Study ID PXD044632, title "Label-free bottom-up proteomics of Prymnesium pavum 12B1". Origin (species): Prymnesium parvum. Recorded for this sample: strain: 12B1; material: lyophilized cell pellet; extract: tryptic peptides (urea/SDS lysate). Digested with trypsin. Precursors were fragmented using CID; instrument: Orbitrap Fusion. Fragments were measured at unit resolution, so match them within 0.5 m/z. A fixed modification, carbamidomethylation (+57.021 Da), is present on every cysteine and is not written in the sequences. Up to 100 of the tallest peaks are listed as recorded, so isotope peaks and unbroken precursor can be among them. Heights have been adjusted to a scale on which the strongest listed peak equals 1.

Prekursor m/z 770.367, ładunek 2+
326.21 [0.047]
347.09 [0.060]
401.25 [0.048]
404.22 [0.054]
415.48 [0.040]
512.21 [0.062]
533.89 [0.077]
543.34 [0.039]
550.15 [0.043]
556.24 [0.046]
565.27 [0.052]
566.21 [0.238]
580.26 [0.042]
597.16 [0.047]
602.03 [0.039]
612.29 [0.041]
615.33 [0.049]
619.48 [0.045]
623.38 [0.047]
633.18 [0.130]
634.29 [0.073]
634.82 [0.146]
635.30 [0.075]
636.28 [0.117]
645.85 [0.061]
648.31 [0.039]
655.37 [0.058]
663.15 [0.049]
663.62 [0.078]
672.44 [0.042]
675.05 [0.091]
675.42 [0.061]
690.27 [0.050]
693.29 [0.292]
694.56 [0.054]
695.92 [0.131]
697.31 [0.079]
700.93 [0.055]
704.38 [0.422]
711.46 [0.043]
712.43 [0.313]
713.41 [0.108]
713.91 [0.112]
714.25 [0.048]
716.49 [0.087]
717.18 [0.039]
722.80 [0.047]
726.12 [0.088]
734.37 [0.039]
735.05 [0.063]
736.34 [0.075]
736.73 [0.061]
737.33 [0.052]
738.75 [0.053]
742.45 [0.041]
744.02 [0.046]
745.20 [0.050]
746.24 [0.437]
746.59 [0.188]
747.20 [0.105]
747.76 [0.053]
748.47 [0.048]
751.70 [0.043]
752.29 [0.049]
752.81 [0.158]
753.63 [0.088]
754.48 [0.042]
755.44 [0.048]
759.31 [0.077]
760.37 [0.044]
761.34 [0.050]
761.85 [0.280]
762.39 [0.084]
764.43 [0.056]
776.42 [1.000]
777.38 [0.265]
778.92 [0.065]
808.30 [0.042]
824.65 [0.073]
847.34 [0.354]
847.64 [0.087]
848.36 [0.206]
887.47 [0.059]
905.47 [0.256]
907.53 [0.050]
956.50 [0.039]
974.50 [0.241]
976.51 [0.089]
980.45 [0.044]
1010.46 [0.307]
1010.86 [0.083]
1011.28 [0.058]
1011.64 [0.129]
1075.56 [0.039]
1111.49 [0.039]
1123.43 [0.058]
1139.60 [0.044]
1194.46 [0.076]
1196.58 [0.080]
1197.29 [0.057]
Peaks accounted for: y(5) 566.21, y(7) 776.42, y(8) 847.34, y(9) 1010.46, y(10) 1139.60, y(11) 1196.58, y(13)^2 713.91, b(4) 401.25, b(6) 693.29, b(7) 764.43, b(9) 974.50, b(10) 1075.56, y(7)-17 759.31, b(3)-18 326.21, b(5)-18 512.21, b(7)-18 746.24, b(9)-18 956.50, a(7) 736.34, y(7)-17 M+1 760.37, y(7) M+1 777.38
Peptide: ITEGEYAPITM(ox)NGK 0.99
Monoisotopic mass: 1538.7287 Da
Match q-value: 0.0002
Protein: Beta-ketoacyl-[acyl-carrier-protein] synthase III (AB1Y20_017635, A0AB34JN96)
Residues: 143-156
Species: Prymnesium parvum
Observed mass: 1538.719 Da
Order taken from the database: T2-E3, P8-I9, M11-K14